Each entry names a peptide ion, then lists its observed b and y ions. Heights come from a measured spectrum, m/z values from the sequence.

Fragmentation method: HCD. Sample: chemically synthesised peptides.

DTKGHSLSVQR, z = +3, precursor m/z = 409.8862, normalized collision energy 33
175.119 20 y1
217.082 6 b2
270.132 12 b5++
303.178 15 y2
313.648 7 b6++
402.198 1 b4
402.246 17 y3
413.730 9 y7++
442.241 8 y8++
489.278 100 y4
506.288 17 y9++
539.257 10 b5
556.812 3 y10++
602.362 28 y5
626.289 6 b6
689.394 35 y6
826.453 3 y7
883.474 5 y8

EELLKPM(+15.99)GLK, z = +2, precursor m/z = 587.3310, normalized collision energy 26
147.113 41 y1
259.092 54 b2
317.218 3 y3
372.177 62 b3
401.746 6 y7++
458.288 63 y8++
485.261 21 b4
522.810 33 y9++
561.307 100 y5
613.356 4 b5
689.401 67 y6
802.486 42 y7
914.465 4 b8
915.570 24 y8
1027.549 15 b9

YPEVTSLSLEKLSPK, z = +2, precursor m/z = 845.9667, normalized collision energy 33
147.113 19 y1
244.166 83 y2
261.123 56 b2
331.198 48 y3
390.166 96 b3
444.282 15 y4
489.234 39 b4
551.329 2 y10++
572.377 26 y5
590.282 8 b5
601.853 8 y11++
651.387 12 y12++
677.314 7 b6
701.419 18 y6
715.909 8 y13++
764.435 89 y14++
790.398 7 b7
814.503 18 y7
877.430 3 b8
901.535 57 y8
1014.619 26 y9
1101.651 59 y10
1119.557 10 b10
1202.699 100 y11
1247.652 5 b11
1301.767 37 y12
1360.736 6 b12
1430.810 32 y13
1447.768 9 b13

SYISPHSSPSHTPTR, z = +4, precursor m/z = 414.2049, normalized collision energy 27
175.119 5 y1
187.113 3 y3++
237.637 3 y4++
251.103 25 b2
306.167 8 y5++
364.187 11 b3
369.516 37 y10+++
373.219 45 y3
398.209 10 y7++
401.867 100 y11+++
430.878 35 y12+++
468.572 28 y13+++
474.267 26 y4
485.241 23 y9++
522.927 6 y14+++
553.771 33 y10++
602.297 39 y11++
611.326 3 y5
645.813 16 y12++
795.411 7 y7
882.443 7 y8
969.475 8 y9

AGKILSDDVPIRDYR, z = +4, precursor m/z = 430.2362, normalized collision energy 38
129.066 2 b2
175.119 14 y1
257.161 7 b3
273.821 1 y6+++
305.159 1 y4++
338.182 100 y2
343.198 1 b7++
361.701 4 y5++
370.245 18 b4
410.227 30 y6++
453.209 3 y3
459.761 21 y7++
483.329 4 b5
517.275 7 y8++
570.361 1 b6
574.788 2 y9++
609.310 1 y4
618.304 4 y10++
674.846 3 y11++
685.388 1 b7
722.394 1 y5
731.388 2 y12++
800.415 2 b8
819.447 1 y6
918.516 1 y7

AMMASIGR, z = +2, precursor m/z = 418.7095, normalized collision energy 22
175.119 2 y1
203.085 38 b2
232.140 3 y2
317.671 17 y6++
334.125 10 b3
345.224 3 y3
383.191 7 y7++
405.162 2 b4
432.257 26 y4
503.294 49 y5
634.334 100 y6
765.375 2 y7

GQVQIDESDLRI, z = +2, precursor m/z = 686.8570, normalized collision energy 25
132.102 2 y1
186.087 100 b2
285.156 46 b3
288.203 10 y2
401.287 20 y3
413.214 23 b4
480.753 1 y8++
516.314 9 y4
526.298 19 b5
544.783 13 y9++
594.317 28 y10++
603.346 17 y5
621.310 9 b11++
641.325 4 b6
658.346 2 y11++
732.389 19 y6
770.368 2 b7
847.416 92 y7
857.400 2 b8
960.500 76 y8
972.427 1 b9
1085.511 1 b10
1088.558 61 y9
1187.627 29 y10

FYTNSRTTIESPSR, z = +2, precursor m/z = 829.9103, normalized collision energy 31
175.119 30 y1
311.139 13 b2
359.204 14 y3
412.187 5 b3
446.236 100 y4
523.783 4 y9++
567.299 7 y10++
575.278 11 y5
624.321 5 y11++
688.362 8 y6
769.363 8 b6
789.410 11 y7
870.410 5 b7
890.458 23 y8
1084.542 6 b9
1213.585 54 b10
1300.617 17 b11
1484.702 8 b13

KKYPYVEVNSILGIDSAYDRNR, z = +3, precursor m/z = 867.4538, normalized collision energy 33
129.102 41 b2++
175.119 13 y1
223.135 9 y3++
257.197 15 b2
289.162 6 y2
420.261 36 b3
441.215 16 y7++
445.263 16 y3
583.781 3 y10++
640.323 4 y11++
696.865 2 y12++
740.381 4 y13++
779.445 2 b6
797.403 8 y14++
846.937 15 y15++
881.422 16 y7
911.458 20 y16++
960.992 20 y17++
1042.524 17 y18++
1091.050 100 y19++
1166.555 3 y10
1172.582 31 y20++
1236.630 4 y21++

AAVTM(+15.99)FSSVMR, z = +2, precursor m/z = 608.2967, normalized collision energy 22
143.081 13 b2
175.119 11 y1
242.150 29 b3
306.159 18 y2
343.198 22 b4
405.228 7 y3
437.202 10 y7++
487.725 100 y8++
490.233 19 b5
492.260 20 y4
537.260 95 y9++
572.778 15 y10++
579.292 41 y5
637.301 16 b6
724.333 7 b7
726.360 60 y6
873.396 48 y7
910.434 8 b9
974.443 89 y8
1041.474 3 b10
1073.512 13 y9

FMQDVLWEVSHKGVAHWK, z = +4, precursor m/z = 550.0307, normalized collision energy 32
147.113 11 y1
279.116 11 b2
333.192 22 y2
350.526 1 y9+++
407.175 7 b3
470.251 9 y3
481.770 13 y8++
488.590 6 y12+++
522.202 27 b4
525.286 24 y9++
526.284 8 y13+++
541.288 11 y4
574.820 35 y10++
621.270 26 b5
639.341 68 y11++
640.336 20 y16+++
640.357 20 y5
697.378 27 y6
732.381 100 y12++
734.354 11 b6
788.923 24 y13++
825.473 12 y7
838.457 8 y14++
895.970 10 y15++
962.532 4 y8
1049.564 8 y9
1148.632 2 y10